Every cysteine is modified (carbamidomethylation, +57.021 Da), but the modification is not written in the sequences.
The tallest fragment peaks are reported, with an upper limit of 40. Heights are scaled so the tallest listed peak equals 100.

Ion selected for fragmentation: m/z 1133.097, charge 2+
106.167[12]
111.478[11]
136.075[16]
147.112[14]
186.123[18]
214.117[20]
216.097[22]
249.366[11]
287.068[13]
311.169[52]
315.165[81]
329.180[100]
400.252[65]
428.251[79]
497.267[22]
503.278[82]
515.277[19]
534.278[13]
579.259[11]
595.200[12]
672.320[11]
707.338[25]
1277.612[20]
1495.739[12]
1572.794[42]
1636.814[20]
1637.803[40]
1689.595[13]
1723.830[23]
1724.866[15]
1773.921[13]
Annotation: 147.112: y1 +K, 503.278: y5, 707.338: y7 +GM(ox), 1636.814: y15, 1723.830: y16 +S, 329.180: b3 +ITN, 428.251: b4 +V, 311.169: b3-H2O, 400.252: a4, 186.123: int. NV-CO, 214.117: int. NV, 216.097: int. TN, 315.165: int. TNV, 136.075: Imm-Y, 1637.803: y15 isotope
Proposed peptide: ITNVLSPYVSELLQGM(ox)PASTK at M+1 [very likely, 90%]
Modifications: oxidation on M16; Bonds covered: 7 of 20; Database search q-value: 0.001; Protein match: Protein pirA (pirA, Q6UK63); Protein positions: 935-955; Observed mass: 2264.179 Da (M+1 peak); Residues the ladder does not order: I1-N3, P7-Q14, G15-M16, P17-T20

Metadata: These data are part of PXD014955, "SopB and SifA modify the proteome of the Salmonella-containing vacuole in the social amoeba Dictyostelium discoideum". Organisms in this study: Dictyostelium discoideum and Salmonella enterica subsp. enterica serovar Typhimurium str. 14028S. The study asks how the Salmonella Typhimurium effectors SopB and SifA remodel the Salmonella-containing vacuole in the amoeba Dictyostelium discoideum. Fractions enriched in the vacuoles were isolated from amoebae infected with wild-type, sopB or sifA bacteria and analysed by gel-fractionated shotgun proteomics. Conditions of this sample: fraction: gel slice 3. Enzyme used for proteolysis: trypsin. Tandem mass spectra were obtained on Q Exactive by means of HCD fragmentation.